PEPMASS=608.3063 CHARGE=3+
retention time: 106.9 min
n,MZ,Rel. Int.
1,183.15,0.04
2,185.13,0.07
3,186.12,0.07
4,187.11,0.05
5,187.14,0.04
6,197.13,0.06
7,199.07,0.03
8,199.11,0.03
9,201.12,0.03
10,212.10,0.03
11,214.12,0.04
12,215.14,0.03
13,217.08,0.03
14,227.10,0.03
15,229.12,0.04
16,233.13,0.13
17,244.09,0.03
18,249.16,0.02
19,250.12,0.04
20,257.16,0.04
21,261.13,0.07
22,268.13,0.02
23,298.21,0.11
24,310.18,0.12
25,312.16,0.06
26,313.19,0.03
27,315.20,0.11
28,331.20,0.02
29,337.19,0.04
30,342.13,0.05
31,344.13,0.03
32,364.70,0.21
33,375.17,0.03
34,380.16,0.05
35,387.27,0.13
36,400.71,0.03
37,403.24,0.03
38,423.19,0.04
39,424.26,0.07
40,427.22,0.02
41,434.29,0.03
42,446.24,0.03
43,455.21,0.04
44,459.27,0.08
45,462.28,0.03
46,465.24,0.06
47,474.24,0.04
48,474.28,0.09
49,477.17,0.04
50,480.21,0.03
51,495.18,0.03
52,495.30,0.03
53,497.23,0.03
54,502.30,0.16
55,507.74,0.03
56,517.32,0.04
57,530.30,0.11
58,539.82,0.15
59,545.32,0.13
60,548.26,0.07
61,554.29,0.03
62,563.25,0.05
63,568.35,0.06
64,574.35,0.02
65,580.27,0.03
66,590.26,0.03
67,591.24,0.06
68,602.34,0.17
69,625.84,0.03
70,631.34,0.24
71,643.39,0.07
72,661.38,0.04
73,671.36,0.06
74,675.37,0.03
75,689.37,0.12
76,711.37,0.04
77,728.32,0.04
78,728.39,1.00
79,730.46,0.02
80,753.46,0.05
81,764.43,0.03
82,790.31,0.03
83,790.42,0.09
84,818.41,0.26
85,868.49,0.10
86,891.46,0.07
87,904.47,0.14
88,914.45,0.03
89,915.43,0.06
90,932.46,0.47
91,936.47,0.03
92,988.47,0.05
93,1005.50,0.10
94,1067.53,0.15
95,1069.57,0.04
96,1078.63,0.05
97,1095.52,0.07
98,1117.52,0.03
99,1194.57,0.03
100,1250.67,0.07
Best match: RVFAAGSENYPEDIVR
P(correct): 0.99
Elemental formula: C80H123N23O26 | Calculated mass: 1821.9010 Da | Matched intensity: 60% | Observed mass: 1821.897 Da | Residues whose order the peaks leave open: R1-F3, I14-R16
Fragment annotation:
387.27 → y3
502.30 → y4
631.34 → y5
728.39 → y6
364.70 → y6(2+)
891.46 → y7
446.24 → y7(2+)
1005.50 → y8
403.24 → b3
474.28 → b4
545.32 → b5
602.34 → b6
689.37 → b7
818.41 → b8
932.46 → b9
1095.52 → b10
548.26 → b10(2+)
257.16 → y2-NH3
711.37 → y6-NH3
988.47 → y8-NH3
1117.52 → y9-NH3
671.36 → b7-H2O
400.71 → b8-H2O(2+)
914.45 → b9-H2O
915.43 → b9-NH3
517.32 → a5
574.35 → a6
661.38 → a7
790.42 → a8
904.47 → a9
1067.53 → a10
199.07 → internal SE-H2O
199.11 → internal PE-CO
201.12 → internal DI-CO
217.08 → internal SE
227.10 → internal PE
229.12 → internal DI
244.09 → internal EN
342.13 → internal PED
455.21 → internal PEDI
554.29 → internal PEDIV
Apparently also in the isolation window: M(ox)LNVVGDPIDGKGPVPAK, 3+, precursor 608.33. Ions: b2 261.13, y3 315.20, b3 375.17, b4 474.24, y6 568.35, y8 753.46, y9 868.49, y11 1078.63, y13 1250.67

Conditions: The sample analysed here came from Chlorobaculum tepidum TLS. Experimental condition: material: whole cell lysate; time: 40 hours post incubation. The peptides come from proteins digested with trypsin. Fragmentation: HCD.